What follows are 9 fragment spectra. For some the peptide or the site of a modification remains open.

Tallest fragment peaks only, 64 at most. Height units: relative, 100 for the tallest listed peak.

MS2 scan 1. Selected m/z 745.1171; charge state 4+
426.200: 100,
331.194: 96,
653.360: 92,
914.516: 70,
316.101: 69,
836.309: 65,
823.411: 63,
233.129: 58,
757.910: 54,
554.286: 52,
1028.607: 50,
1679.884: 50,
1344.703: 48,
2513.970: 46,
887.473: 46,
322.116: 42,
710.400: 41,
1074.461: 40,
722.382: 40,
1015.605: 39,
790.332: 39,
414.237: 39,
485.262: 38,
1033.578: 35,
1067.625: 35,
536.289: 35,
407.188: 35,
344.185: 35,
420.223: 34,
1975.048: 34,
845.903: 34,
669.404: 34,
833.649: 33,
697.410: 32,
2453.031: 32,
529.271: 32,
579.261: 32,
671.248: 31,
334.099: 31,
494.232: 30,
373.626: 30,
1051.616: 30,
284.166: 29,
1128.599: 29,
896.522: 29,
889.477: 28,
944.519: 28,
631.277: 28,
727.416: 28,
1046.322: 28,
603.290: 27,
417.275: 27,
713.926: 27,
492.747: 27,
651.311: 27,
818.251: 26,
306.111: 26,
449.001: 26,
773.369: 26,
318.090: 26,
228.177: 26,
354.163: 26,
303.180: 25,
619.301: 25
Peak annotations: y3 +PYF 426.200 | y4 +K 554.286 | y5 +V 653.360 | y7 +PH 887.473 | y11 1344.703 | y12++ +V 722.382 | y13++ +A 757.910 | y17 1975.048 | b10 1074.461 | b6-H2O 671.248
Best match: LESEDDVSQAFLEAVAEEKPHVKPYF (confidence 90%)
Monoisotopic mass: 2976.4393 Da
Cleavages seen: 9 of 25
Peptide ends: one end was not made by the enzyme

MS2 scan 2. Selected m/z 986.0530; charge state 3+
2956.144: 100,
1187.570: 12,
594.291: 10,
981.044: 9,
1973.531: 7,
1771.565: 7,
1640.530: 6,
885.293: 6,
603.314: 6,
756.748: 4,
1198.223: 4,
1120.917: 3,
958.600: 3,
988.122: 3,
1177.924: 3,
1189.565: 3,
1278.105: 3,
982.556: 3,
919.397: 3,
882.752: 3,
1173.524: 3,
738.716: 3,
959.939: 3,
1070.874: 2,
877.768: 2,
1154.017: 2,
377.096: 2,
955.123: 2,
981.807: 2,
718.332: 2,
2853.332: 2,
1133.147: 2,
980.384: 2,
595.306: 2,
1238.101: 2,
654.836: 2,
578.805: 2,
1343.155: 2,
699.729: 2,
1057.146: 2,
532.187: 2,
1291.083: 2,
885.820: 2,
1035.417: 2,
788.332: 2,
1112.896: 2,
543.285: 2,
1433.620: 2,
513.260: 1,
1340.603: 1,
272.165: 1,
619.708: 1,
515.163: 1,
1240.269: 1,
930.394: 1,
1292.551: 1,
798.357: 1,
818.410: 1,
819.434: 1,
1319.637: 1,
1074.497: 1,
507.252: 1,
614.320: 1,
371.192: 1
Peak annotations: y5 603.314 | y6 +D 718.332 | y10 1187.570 | y10++ 594.291 | b12++ 756.748 | b13 +Q 1640.530 | b14++ +E 885.293 | a3 377.096 | parent-NH3+++ 980.384 | parent 2956.144
Best match: C(pyrocam)TC(cam)HEGGHWEC(cam)DQEPC(cam)LVDPDMIK (confidence 35%)

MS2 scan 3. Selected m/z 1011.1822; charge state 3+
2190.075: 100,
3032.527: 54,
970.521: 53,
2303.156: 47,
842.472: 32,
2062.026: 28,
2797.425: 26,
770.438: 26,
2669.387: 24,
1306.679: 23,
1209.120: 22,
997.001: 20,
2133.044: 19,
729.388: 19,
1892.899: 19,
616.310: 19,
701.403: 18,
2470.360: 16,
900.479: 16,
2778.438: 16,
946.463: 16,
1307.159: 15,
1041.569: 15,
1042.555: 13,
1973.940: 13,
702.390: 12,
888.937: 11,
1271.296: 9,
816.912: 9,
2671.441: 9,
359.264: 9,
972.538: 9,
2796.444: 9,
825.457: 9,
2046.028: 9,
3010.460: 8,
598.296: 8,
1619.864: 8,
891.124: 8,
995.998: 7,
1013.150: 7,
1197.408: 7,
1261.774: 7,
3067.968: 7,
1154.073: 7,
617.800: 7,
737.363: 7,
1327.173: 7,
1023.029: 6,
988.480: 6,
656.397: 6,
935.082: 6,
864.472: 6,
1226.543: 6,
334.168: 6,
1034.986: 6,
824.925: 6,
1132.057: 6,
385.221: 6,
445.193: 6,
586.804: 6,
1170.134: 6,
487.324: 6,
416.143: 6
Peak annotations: y3 +IVK 359.264 | y6 +PEA 656.397 | y7 +N 770.438 | y9 +AE 970.521 | y10 +A 1041.569 | y20 2046.028 | y22 +GS 2190.075 | y23 +I 2303.156 | y26++ +PVL 1306.679 | y27 +G 2669.387 | y28 +Q 2797.425 | b6 616.310 | b7 +L 729.388 | b8 +I 842.472 | b21 2062.026 | b22 +A 2133.044 | b6-H2O 598.296 | b8-NH3 825.457 | b20-NH3 1973.940 | a7 701.403
Best match: SFQGPVLIGSAQGGVNIEDVAAENPEAIVK + a sodium ion in place of a proton (+21.982 Da) (site open) (confidence 40%)

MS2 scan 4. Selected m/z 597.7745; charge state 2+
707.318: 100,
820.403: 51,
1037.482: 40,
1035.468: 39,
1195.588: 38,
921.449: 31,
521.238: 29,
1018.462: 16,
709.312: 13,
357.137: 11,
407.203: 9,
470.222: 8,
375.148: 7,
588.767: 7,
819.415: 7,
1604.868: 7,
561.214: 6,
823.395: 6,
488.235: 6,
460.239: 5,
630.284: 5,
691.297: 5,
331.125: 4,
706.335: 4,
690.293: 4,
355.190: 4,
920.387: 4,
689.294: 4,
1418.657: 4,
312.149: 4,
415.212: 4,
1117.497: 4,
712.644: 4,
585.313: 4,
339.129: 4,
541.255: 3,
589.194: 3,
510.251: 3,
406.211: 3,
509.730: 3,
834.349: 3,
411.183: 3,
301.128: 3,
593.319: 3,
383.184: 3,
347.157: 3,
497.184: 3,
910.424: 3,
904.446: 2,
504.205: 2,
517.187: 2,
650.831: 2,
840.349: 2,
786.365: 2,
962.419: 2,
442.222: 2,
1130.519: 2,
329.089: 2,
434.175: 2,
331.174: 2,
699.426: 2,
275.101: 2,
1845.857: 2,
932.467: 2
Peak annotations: y3 +MQK 406.211 | y4 +N(deam) 521.238 | y5 +W 707.318 | y6 +L 820.403 | y7 +T 921.449 | b4 375.148 | b5 +L 488.235 | b8 +WN(deam)M 920.387 | y5-NH3 690.293 | y8-H2O 1018.462 | b4-H2O 357.137 | b5-H2O 470.222 | a4 347.157 | a5 460.239 | parent-H2O++ 588.767 | WN(deam)MQ internal 561.214
Best match: SADTLWN(deam)MQK (confidence 75%); SADTLWNMQ(deam)K (confidence 25%)
These differ only in where the modification sits.
Protein: L-lactate dehydrogenase C chain (Ldhc, P00342)
Location: 319-328

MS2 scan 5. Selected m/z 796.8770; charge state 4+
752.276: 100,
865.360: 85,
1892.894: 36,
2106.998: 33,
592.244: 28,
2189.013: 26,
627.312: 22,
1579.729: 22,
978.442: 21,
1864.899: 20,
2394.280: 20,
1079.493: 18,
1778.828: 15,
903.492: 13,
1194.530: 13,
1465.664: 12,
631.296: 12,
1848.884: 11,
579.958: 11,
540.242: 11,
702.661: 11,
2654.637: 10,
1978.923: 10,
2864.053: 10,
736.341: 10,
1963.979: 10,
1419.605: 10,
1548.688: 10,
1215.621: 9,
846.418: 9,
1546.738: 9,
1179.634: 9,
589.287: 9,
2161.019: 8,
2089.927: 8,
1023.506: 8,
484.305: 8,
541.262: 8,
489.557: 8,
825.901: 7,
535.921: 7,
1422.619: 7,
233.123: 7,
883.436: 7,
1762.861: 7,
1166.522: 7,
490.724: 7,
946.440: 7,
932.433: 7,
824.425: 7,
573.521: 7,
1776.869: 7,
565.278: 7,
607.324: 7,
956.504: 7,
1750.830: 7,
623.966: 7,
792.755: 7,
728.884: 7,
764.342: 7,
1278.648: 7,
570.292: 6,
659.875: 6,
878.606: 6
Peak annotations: y4 592.244 | y5 +C(cam) 752.276 | y6 +L 865.360 | y7 +I 978.442 | y9 +DT 1194.530 | y11 +EV 1422.619 | y15 1848.884 | b6 627.312 | b10 1079.493 | b10++ 540.242 | b13 +EKE 1465.664 | b15++ +LL 846.418 | b16 +A 1762.861 | b17++ +E 946.440 | b17+++ 631.296 | b19+++ +VD 702.661 | b20+++ +T 736.341 | b20-H2O 2189.013
Best match: M(ox)GID(-h2o)LVHDEAEKELLAEVDTILC(cam)C(cam)QER (confidence 30%); M(ox)GIDLVHD(-h2o)EAEKELLAEVDTILC(cam)C(cam)QER (confidence 20%); M(ox)GIDLVHDEAE(-h2o)KELLAEVDTILC(cam)C(cam)QER (confidence 10%); M(ox)GIDLVHDE(-h2o)AEKELLAEVDTILC(cam)C(cam)QER (confidence 10%)
These differ only in where the modification sits.

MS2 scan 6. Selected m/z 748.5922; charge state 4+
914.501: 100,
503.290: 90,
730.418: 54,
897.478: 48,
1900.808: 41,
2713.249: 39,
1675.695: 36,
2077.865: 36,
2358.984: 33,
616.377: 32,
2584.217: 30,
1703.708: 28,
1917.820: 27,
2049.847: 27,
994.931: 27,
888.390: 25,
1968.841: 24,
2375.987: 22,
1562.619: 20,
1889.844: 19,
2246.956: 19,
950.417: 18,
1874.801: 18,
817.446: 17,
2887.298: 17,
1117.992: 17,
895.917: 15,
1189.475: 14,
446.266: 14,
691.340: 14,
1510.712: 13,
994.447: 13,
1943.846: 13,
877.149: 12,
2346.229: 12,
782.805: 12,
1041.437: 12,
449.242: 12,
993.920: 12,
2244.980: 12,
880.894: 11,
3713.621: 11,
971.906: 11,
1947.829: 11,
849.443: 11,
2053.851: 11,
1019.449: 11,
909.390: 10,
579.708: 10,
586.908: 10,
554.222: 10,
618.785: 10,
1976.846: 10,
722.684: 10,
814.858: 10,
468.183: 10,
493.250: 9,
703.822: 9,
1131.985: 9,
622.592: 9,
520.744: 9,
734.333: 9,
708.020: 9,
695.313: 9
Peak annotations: -
Best match: none found

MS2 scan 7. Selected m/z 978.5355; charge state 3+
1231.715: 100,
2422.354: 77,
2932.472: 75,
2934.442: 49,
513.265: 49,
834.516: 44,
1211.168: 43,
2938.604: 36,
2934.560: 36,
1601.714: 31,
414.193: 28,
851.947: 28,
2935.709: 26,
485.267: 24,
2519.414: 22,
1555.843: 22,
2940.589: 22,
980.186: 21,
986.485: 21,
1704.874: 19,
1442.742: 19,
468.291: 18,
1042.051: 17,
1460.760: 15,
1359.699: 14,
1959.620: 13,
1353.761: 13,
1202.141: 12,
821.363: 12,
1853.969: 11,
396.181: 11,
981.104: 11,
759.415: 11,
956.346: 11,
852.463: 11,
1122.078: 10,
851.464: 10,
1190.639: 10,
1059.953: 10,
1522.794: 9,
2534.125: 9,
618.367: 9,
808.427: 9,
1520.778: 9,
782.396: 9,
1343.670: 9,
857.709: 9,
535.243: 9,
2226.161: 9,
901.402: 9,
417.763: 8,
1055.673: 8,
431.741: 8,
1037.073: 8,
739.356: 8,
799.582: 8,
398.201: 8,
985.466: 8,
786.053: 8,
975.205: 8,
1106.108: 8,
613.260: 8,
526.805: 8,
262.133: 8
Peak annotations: y4 468.291 | y8 834.516 | y8++ 417.763 | y13 1231.715 | y22++ 1106.108 | y24++ +PL 1211.168 | b5 414.193 | b6 +V 513.265 | b14 1359.699 | b15 +T 1460.760 | b5-H2O 396.181 | b15-H2O 1442.742 | b16-H2O 1555.843 | a6 485.267 | PAGTA internal 398.201
Best match: VEGGAVPLESSVLVTIEPAGTAPGVIPPVR, carrying a sodium ion in place of a proton (+21.982 Da) at an undetermined site (confidence 40%)

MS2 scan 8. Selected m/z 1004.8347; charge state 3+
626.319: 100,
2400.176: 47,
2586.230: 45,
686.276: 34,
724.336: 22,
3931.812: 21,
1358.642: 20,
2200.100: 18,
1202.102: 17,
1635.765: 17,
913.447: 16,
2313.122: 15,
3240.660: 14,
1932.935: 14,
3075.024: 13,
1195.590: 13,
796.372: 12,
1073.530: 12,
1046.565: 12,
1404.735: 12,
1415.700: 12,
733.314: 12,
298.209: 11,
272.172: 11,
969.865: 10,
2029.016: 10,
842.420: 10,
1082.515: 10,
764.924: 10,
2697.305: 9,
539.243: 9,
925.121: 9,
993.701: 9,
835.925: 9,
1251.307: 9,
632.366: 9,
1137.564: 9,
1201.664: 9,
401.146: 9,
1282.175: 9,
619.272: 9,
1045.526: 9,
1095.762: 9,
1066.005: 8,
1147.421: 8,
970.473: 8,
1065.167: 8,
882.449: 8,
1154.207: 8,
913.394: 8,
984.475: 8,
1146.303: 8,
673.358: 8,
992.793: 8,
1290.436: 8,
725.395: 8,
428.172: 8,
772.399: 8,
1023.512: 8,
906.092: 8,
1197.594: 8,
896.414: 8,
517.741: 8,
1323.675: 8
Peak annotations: y2 +PR 272.172 | y5 +PQE 626.319 | y6 +V 725.395 | y10 1195.590 | y12++ +TE(na) 724.336 | y19 2313.122 | y20 +S 2400.176 | y22 +GE 2586.230 | b3 +ALL 298.209 | y23-H2O 2697.305 | b8-H2O 796.372 | ESNP internal 428.172
Best match: ALLEGESNPEILIWTENIENVPQEPR and a sodium ion in place of a proton (+21.982 Da), position not fixed by the fragments (confidence 40%)

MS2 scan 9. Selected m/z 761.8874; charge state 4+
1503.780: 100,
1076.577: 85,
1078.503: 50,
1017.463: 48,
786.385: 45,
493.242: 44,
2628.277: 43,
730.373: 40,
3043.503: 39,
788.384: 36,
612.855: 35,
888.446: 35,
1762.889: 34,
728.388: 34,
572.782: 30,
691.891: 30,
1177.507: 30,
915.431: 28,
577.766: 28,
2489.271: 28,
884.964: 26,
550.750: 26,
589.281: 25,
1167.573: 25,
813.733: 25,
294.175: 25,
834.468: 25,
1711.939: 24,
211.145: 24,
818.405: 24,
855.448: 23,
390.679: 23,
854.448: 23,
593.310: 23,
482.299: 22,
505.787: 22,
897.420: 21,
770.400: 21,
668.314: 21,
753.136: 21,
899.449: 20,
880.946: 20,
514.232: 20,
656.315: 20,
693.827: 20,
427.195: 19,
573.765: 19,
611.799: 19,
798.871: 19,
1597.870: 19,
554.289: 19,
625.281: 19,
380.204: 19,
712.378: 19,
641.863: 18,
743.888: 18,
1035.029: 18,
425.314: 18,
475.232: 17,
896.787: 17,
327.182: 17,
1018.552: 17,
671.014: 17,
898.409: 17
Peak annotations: y4 493.242 | y7 +GHV 786.385 | y8 +E 915.431 | y9 +Y 1078.503 | y10++ +V 589.281 | y12++ +SA 668.314 | y16++ 888.446 | y24+++ 896.787 | b16++ 855.448 | b23+++ 818.405 | y4-H2O 475.232 | y8-H2O 897.420 | y8-NH3 898.409
Best match: GADINAPDKHHITP(ox)LLSAVYEGHVSC(cam)VK (confidence 30%); GADINAP(ox)DKHHITPLLSAVYEGHVSC(cam)VK (confidence 5%)
These differ only in where the modification sits.

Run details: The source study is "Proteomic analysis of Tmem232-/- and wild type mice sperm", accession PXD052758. The sample was prepared from Mus musculus. Protease: trypsin. Run on timsTOF Pro. Multiply charged fragments may be listed at their singly charged m/z, since the data were charge-deconvoluted.